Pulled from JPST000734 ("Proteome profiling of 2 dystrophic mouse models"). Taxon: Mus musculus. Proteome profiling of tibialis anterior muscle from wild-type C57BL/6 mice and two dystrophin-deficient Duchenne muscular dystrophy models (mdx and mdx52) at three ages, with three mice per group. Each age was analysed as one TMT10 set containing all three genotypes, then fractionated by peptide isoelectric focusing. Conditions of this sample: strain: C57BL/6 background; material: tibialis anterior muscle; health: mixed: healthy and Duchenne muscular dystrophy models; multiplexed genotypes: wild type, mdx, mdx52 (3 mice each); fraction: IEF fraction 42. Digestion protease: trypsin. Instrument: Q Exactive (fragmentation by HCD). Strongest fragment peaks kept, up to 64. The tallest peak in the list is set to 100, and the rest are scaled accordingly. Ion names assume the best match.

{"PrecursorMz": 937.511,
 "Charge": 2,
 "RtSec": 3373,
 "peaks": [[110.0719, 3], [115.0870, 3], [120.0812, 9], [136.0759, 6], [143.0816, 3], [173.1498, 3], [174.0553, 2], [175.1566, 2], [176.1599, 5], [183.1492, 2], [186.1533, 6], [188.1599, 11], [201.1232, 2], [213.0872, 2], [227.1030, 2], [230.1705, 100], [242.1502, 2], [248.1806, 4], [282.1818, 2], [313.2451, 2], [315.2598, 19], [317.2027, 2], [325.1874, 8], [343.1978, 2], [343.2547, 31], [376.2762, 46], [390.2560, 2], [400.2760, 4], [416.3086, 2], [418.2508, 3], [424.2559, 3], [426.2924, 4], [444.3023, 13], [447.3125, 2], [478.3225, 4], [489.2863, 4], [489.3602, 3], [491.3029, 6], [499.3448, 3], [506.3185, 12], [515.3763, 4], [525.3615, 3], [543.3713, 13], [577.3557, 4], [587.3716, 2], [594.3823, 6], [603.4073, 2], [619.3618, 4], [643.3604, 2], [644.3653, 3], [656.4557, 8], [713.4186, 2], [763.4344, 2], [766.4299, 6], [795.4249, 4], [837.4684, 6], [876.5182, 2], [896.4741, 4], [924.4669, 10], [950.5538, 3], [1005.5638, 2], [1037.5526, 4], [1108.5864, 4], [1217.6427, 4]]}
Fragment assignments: 120.0812: immonium F, 136.0759: immonium Y, 230.1705: whole tag, 315.2598: a1, 343.2547: b1, 376.2762: y1, 478.3225: a2, 491.3029: y2, 506.3185: b2, 577.3557: b3, 619.3618: y3, 766.4299: y4, 795.4249: b4, 837.4684: y5, 896.4741: a5, 924.4669: b5, 950.5538: y6, 1037.5526: b6, 1108.5864: b7
Best candidate: (+229.16)-LYAW(+31.99)ELAFQDK(+229.16) (0.90)
Modifications: a TMT 6/10/11-plex tag on the N-terminus, dioxidation on W4 and a TMT 6/10/11-plex tag on K11
Molecular formula: C83[13C]8H134N16[15N]2O24
Monoisotopic mass: 1873.0027 Da
From protein: Multidrug resistance-associated protein 1 (Abcc1, O35379)
Position in protein: 518-528
Taxon: Mus musculus